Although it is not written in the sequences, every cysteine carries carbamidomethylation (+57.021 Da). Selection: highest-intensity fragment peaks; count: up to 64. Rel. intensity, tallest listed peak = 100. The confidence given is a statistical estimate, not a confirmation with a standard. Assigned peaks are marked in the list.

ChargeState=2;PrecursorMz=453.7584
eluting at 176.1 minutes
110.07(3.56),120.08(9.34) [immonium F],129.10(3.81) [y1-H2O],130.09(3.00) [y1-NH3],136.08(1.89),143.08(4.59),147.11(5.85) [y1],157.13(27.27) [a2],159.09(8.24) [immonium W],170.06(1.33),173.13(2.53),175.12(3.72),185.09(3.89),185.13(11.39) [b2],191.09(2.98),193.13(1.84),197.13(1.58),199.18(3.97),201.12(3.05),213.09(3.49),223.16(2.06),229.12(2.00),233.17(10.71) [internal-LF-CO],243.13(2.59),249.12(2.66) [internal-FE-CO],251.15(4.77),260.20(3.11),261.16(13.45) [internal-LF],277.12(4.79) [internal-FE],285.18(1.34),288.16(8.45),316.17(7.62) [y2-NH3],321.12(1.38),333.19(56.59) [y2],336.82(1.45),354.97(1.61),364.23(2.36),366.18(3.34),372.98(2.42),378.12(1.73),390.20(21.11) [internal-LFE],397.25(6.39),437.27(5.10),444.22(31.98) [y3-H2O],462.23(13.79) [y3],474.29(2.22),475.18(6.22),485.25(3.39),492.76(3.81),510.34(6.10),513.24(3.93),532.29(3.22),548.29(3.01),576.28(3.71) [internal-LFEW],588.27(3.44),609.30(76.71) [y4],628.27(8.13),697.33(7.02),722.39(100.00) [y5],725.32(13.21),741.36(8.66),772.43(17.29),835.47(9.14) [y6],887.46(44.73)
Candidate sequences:
  ALLFEWK, probability 0.99
Modified residues: none
Elemental formula: C46H67N9O10
Theoretical neutral mass: 905.5011 Da
Error: +1.3 ppm
Backbone bonds with an ion: 6 of 6
Protein match: Guanylate binding protein, putative (BN1205_106310, B6KR20)
Protein's organism: Toxoplasma gondii
Measured neutral mass: 905.502 Da

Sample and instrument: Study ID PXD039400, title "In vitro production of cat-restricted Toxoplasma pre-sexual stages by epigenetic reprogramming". Species listed for the study: Homo sapiens and Toxoplasma gondii RH. Experimental condition: strain: RH AP2XII-1 mAID / AP2XI-2 mAID; material: infected human foreskin fibroblast cells; genotype: AP2XII-1 and AP2XI-2 conditional double knockdown (auxin-inducible degron); treatment: indole-3-acetic acid (AP2 depletion); time: 48 h; medium: DMEM with 10% fetal bovine serum. Protein cleavage by trypsin. Spectra were acquired on Q Exactive HF.